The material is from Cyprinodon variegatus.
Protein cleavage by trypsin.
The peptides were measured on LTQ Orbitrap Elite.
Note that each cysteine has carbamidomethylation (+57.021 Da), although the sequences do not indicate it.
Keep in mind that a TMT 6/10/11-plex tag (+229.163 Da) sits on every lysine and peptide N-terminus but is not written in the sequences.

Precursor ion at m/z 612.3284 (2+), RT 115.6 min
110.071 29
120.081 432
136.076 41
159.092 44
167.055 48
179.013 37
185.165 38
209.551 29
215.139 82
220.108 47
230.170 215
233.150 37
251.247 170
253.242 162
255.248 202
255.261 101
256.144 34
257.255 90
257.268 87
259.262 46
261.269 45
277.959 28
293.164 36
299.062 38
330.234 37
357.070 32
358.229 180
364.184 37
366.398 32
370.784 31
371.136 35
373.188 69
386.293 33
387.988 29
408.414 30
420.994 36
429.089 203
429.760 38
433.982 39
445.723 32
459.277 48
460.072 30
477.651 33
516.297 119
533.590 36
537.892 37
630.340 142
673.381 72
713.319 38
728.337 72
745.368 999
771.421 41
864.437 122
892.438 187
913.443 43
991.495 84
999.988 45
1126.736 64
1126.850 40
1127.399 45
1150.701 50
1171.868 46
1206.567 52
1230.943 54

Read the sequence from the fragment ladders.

Converting the precursor at m/z 612.3284 (2+) to neutral mass gives 1222.642 Da.

b ions, from the N-terminus, starting at a proton (1.007):
b1 358.229: +357.222 = Q with the terminal +229.16
b2 459.277: +101.048 = T
b3 516.297: +57.020 = G
b4 630.340: +114.043 = N
b5 745.368: +115.028 = D
b6 892.438: +147.070 = F
Last b -> MH+ - H2O (whole peptide): 313.20 = a gap, not read here

What the steps support is QTGNDF[313.20 Da]; they leave the rest open.

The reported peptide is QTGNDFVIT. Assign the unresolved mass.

VIT weighs 313.200, for the gap of 313.20.
Its calculated mass is 1222.640 Da, and the precursor gives 1222.642.

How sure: 99%
Assignments: y2 233.150, b1 358.229, b2 459.277, b3 516.297, b4 630.340, b5 745.368, b6 892.438, y2-H2O 215.139, b5-NH3 728.337, a1 330.234, a6 864.437, F immonium 120.081, tag ion 230.170